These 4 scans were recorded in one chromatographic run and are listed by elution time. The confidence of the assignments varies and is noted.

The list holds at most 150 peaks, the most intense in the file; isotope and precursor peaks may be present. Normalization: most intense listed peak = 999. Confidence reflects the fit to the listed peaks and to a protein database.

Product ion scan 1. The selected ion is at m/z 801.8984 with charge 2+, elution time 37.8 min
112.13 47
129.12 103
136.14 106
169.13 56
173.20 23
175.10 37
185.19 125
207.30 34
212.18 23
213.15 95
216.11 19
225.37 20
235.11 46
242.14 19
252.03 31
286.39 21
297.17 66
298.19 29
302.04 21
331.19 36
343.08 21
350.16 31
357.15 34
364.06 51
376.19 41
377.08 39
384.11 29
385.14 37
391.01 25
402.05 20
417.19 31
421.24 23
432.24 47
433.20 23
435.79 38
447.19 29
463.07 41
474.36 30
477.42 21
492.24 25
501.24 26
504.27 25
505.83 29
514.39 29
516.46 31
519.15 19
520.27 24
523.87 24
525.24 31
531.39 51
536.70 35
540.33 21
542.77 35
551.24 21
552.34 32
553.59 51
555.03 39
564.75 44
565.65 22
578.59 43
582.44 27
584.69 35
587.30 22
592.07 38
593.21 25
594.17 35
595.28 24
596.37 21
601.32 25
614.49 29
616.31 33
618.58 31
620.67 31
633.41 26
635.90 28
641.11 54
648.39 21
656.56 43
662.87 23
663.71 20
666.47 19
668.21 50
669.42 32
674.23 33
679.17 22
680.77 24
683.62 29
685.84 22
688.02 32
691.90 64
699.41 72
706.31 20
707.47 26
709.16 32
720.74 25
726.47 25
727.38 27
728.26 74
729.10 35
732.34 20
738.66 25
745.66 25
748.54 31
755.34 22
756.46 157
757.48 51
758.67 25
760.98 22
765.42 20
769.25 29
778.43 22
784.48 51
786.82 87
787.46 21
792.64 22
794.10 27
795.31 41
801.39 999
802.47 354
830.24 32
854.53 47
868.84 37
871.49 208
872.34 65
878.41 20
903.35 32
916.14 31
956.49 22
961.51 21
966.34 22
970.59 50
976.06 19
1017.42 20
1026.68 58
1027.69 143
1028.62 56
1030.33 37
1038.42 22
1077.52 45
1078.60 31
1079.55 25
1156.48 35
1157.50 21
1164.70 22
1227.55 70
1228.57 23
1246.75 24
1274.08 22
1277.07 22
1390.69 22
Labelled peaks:
ion	m/z
y1+	175.10
y3+	417.19
y4+	531.39
y6+	699.41
y7+	756.46
y8+	871.49
y9+	970.59
y10+	1027.69
y11+	1156.48
y12+	1227.55
y13+	1390.69
b2+	213.15
b3+	376.19
b4+	447.19
b6+	633.41
b7+	732.34
a2+	185.19
immonium Y	136.14
y7+ 13C	757.48
y8+ 13C	872.34
y10+ 13C	1028.62
y11+ 13C	1157.50
y12+ 13C	1228.57
Putative peptide: IVYAEGVN[Deamidated]GPANQNR (very strong)
Error: +1.5 ppm | Intensity explained: 22% | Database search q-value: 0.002 | Precursor neutral mass: 1601.782 Da

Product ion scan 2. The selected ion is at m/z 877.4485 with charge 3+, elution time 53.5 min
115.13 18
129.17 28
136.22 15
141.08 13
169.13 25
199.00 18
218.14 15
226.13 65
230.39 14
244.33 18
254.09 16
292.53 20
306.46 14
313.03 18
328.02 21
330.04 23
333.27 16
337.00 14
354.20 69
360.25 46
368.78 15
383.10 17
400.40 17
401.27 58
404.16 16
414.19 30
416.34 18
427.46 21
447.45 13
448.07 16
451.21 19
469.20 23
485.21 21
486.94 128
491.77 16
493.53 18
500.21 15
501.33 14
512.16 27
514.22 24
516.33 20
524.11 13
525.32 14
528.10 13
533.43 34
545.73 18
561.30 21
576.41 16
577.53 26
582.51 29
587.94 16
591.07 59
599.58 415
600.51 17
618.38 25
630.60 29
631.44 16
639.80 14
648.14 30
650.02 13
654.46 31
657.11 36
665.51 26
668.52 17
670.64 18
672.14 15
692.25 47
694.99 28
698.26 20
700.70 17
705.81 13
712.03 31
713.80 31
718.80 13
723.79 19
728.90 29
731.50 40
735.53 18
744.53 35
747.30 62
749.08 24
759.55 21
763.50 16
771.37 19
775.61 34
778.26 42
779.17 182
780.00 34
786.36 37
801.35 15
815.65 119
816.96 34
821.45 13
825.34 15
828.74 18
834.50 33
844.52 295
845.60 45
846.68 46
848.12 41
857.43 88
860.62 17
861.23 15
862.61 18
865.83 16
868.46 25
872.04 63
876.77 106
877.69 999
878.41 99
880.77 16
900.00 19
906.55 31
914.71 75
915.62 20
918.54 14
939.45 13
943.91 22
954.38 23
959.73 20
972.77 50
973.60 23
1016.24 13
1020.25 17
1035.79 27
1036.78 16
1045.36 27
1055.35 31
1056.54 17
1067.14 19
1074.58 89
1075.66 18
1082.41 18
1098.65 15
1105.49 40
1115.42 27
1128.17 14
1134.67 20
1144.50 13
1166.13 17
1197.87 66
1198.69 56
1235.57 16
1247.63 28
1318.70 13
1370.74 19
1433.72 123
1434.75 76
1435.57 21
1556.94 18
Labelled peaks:
ion	m/z
y5+	533.43
y8+	844.52
y9+	972.77
y9++	486.94
y11+	1197.87
y11++	599.58
y12++	657.11
y14+	1556.94
y14++	779.17
y16++	857.43
y17++	914.71
y21++	1166.13
y22+++	815.65
b4+	401.27
b5+	561.30
b8+	918.54
b10+	1074.58
b12+	1318.70
b13+	1433.72
y5-NH3+	516.33
b2-H2O+	169.13
b7-NH3+	786.36
y8+ 13C	845.60
y9+ 13C	973.60
b10+ 13C	1075.66
y11+ 13C	1198.69
b13+ 13C	1434.75
Putative peptide: ADITC[Carbamidomethyl]NKN[Deamidated]GVPFDPQKPTITSGIR (moderate)
Precursor neutral mass: 2629.324 Da

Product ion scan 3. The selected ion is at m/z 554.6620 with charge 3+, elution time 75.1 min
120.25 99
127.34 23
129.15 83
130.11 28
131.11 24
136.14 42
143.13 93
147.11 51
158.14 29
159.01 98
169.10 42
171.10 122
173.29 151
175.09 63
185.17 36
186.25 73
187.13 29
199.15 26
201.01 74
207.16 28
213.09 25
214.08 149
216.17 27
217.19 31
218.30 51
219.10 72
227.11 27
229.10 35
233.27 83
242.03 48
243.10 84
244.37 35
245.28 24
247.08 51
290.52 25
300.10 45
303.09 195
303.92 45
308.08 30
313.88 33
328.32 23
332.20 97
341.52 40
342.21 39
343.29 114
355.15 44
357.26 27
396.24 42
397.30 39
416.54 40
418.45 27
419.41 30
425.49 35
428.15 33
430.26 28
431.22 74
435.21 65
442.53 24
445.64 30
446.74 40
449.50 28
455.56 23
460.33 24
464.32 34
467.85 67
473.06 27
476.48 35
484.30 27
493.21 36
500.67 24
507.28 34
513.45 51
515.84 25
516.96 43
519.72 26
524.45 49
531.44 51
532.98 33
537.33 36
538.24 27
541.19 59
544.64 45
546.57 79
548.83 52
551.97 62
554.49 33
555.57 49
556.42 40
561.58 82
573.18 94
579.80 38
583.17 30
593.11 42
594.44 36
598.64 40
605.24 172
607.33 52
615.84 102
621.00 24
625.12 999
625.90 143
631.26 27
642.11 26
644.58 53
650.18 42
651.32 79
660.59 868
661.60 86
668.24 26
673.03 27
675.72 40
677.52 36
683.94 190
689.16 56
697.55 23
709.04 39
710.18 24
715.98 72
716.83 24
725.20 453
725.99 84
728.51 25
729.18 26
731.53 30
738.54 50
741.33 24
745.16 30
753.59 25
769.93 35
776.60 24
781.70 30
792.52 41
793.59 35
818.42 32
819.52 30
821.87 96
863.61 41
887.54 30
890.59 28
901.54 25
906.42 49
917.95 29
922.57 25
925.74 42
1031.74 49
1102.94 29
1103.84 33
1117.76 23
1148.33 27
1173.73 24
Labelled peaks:
ion	m/z
y1+	147.11
y2+	218.30
y4+	332.20
y5+	431.22
y8+	728.51
y13++	625.12
y14++	660.59
y15++	725.20
b2+	214.08
b3+	343.29
b7+	738.54
y1-H2O+	129.15
Putative peptide: [Carbamyl]-GLEAPARPVIAIVGGAK (strong)
Error: +1.0 ppm | Intensity explained: 32% | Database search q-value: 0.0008 | Organism: Methylorubrum extorquens | Precursor neutral mass: 1660.964 Da

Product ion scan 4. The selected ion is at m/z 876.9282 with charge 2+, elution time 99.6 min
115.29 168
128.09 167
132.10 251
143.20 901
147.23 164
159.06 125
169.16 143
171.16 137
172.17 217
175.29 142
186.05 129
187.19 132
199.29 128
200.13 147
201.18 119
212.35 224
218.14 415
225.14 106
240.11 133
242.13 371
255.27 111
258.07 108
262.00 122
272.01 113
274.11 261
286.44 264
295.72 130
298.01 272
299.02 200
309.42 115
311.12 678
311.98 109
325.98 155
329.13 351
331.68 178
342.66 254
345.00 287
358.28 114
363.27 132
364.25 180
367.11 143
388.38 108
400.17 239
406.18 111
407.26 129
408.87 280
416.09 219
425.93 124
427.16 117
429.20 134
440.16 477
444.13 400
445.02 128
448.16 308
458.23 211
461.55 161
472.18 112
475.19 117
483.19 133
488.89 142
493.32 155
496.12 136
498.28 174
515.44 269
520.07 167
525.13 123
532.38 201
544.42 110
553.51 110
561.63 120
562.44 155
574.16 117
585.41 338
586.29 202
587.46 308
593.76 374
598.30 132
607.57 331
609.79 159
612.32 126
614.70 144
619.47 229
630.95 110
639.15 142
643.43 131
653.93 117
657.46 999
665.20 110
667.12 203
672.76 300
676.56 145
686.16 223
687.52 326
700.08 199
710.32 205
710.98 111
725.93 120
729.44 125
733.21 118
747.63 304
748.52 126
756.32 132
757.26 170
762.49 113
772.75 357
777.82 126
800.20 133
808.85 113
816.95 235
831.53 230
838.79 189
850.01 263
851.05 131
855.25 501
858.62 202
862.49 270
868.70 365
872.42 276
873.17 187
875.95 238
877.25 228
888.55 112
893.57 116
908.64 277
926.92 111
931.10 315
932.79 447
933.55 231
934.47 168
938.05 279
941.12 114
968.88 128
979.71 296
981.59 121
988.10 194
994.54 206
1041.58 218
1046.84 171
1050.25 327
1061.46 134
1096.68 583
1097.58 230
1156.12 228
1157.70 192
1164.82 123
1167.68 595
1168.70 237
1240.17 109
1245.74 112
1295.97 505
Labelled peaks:
ion	m/z
y1+	147.23
y2+	218.14
y4+	448.16
y6+	747.63
y7+	862.49
y9+	1096.68
y10+	1167.68
y11+	1295.97
b1+	143.20
b2+	242.13
b3+	329.13
b4+	458.23
b6+	657.46
a1+	115.29
immonium W	159.06
y6+ 13C	748.52
y9+ 13C	1097.58
y10+ 13C	1168.70
Putative peptide: [Carbamyl]-VVSEQAYADWLTEAK (strong)
Error: +3.0 ppm | Intensity explained: 22% | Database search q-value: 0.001 | Organism: Methylorubrum extorquens | Precursor neutral mass: 1751.842 Da

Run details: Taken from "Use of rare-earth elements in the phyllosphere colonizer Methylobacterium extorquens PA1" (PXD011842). organism=Methylorubrum extorquens PA1. Recorded for this sample: strain: PA1; material: bacterial cells. Proteins were cut into peptides with trypsin. Mass spectrometer Orbitrap Fusion, fragmentation HCD. Expect fragment mass errors of up to 0.5 m/z.